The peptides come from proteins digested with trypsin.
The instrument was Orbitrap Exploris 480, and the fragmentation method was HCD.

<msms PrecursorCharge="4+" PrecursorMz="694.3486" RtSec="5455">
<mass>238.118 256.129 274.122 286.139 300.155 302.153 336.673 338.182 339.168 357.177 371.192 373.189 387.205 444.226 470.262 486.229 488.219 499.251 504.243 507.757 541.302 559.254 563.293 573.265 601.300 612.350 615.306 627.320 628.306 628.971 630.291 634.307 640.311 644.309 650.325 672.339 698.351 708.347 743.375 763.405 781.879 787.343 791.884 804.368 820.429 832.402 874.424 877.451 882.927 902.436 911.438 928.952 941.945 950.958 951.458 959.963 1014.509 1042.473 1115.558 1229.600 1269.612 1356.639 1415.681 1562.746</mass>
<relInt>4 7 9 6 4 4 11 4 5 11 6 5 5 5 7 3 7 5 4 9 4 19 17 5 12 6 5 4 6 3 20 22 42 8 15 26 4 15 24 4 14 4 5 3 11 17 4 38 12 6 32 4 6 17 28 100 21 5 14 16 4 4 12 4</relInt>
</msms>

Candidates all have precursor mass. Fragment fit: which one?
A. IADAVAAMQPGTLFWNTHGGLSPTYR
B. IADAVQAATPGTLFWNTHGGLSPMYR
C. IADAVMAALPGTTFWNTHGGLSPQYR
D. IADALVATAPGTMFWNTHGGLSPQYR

Option C: IADAVMAALPGTTFWNTHGGLSPQYR. For the b and y ions, the match counts are 6 for A, 4 for B, 26 for C and 17 for D.

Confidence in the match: 0.99
Peaks accounted for: 238.118 (PGT-H2O internal), 256.129 (PGT internal), 274.122 (MAA internal), 286.139 (DAV internal), 300.155 (b3), 302.153 (AVM internal), 338.182 (y2), 357.177 (ADAV internal), 371.192 (b4), 373.189 (AVMA internal), 387.205 (MAAL internal), 470.262 (b5), 499.251 (y9-NH3(2+)), 504.243 (PGTTF internal), 507.757 (y9(2+)), 563.293 (y4), 601.300 (b6), 615.306 (y11(2+)), 640.311 (y17(3+)), 650.325 (y5), 672.339 (b7), 708.347 (y12(2+)), 743.375 (b8), 763.405 (y6), 781.879 (y13(2+)), 820.429 (y7), 832.402 (y14(2+)), 877.451 (y8), 882.927 (y15(2+)), 902.436 (y16-H2O(2+)), 911.438 (y16(2+)), 950.958 (y17-H2O(2+)), 951.458 (y17-NH3(2+)), 959.963 (y17(2+)), 1014.509 (y9), 1115.558 (y10), 1229.600 (y11), 1415.681 (y12), 1562.746 (y13)